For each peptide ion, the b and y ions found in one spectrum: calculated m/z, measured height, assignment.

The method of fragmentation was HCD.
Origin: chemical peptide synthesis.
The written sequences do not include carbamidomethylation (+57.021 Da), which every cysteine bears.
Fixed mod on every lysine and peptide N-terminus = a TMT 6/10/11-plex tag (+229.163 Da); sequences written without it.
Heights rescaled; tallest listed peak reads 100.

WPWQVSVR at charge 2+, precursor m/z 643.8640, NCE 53
175.119 <97> (y1)
274.187 <12> (y2)
361.219 <13> (y3)
416.250 <100> (b1)
460.288 <6> (y4)
513.302 <8> (b2)
588.346 <9> (y5)
699.382 <17> (b3)
774.426 <5> (y6)
827.440 <4> (b4)
871.478 <12> (y7)

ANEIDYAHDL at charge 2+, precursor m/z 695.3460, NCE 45
247.129 <1> (y2)
301.207 <15> (b1)
384.188 <9> (y3)
415.250 <18> (b2)
544.293 <55> (b3)
657.377 <11> (b4)
772.404 <100> (b5)
935.467 <11> (b6)
1006.504 <3> (b7)

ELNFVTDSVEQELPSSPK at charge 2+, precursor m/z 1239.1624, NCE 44
359.213 <90> (b1)
376.276 <39> (y1)
472.297 <45> (b2)
473.328 <93> (y2)
560.361 <17> (y3)
586.340 <100> (b3)
647.393 <9> (y4)
733.408 <64> (b4)
744.445 <35> (y5)
832.477 <30> (b5)
857.529 <4> (y6)
933.524 <8> (b6)
1048.551 <27> (b7)
1135.583 <13> (b8)
1234.652 <4> (b9)
1363.694 <4> (b10)
1491.753 <2> (b11)
1620.795 <2> (b12)

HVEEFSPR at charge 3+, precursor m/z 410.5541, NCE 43
175.119 <21> (y1)
184.118 <12> (b1^2)
233.652 <1> (b2^2)
272.172 <18> (y2)
298.174 <4> (b3^2)
359.204 <13> (y3)
362.695 <1> (b4^2)
367.229 <100> (b1)
466.298 <11> (b2)
506.272 <17> (y4)
595.340 <6> (b3)
635.315 <8> (y5)
724.383 <2> (b4)
764.357 <5> (y6)

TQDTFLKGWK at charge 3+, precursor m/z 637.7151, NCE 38
331.218 <50> (b1)
376.276 <70> (y1)
459.276 <17> (b2)
488.821 <27> (y4^2)
545.363 <20> (y5^2)
562.355 <23> (y2)
574.303 <100> (b3)
618.897 <17> (y6^2)
619.377 <83> (y3)
646.884 <37> (b7^2)
669.421 <80> (y7^2)
675.351 <20> (b4)
726.934 <13> (y8^2)
768.435 <10> (b9^2)
790.964 <20> (y9^2)
822.419 <17> (b5)
935.504 <10> (b6)
976.634 <10> (y4)
1089.719 <3> (y5)

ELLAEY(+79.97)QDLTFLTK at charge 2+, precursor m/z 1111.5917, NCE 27
359.213 <49> (b1)
376.276 <77> (y1)
472.297 <60> (b2)
477.323 <85> (y2)
585.381 <100> (b3)
590.407 <39> (y3)
656.418 <65> (b4)
737.476 <48> (y4)
785.461 <48> (b5)
838.524 <36> (y5)
951.608 <67> (y6)
1066.635 <24> (y7)
1194.693 <18> (y8)
1271.576 <63> (b8)
1437.723 <22> (y9)
1566.765 <25> (y10)
1637.802 <60> (y11)
1745.860 <16> (b12)
1750.887 <19> (y12)

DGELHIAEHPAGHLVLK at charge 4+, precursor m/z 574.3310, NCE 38
345.197 <5> (b1)
376.276 <57> (y1)
391.206 <75> (b5^2)
402.219 <3> (b2)
411.214 <2> (b9^3)
419.789 <4> (y5^2)
443.565 <1> (b10^3)
447.748 <16> (b6^2)
467.244 <2> (b11^3)
483.266 <16> (b7^2)
486.251 <5> (b12^3)
489.360 <100> (y2)
531.261 <54> (b3)
531.937 <15> (b13^3)
532.345 <21> (y8^2)
547.788 <31> (b8^2)
550.993 <1> (y13^3)
569.632 <2> (b14^3)
588.428 <82> (y3)
600.874 <7> (y9^2)
616.317 <45> (b9^2)
644.345 <84> (b4)
664.843 <7> (b10^2)
700.362 <16> (b11^2)
700.914 <15> (y11^2)
701.512 <30> (y4)
728.873 <30> (b12^2)
757.456 <7> (y12^2)
781.404 <20> (b5)
797.402 <14> (b13^2)
838.571 <4> (y5)
853.944 <1> (b14^2)
894.488 <7> (b6)
965.525 <5> (b7)
1063.682 <11> (y8)
1094.568 <12> (b8)
1231.627 <3> (b9)

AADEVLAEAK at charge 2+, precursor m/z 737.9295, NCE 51
301.207 <38> (b1)
372.244 <16> (b2)
376.276 <12> (y1)
447.313 <10> (y2)
487.271 <100> (b3)
576.355 <3> (y3)
616.314 <64> (b4)
647.393 <3> (y4)
715.382 <19> (b5)
760.477 <1> (y5)
828.466 <5> (b6)
899.504 <2> (b7)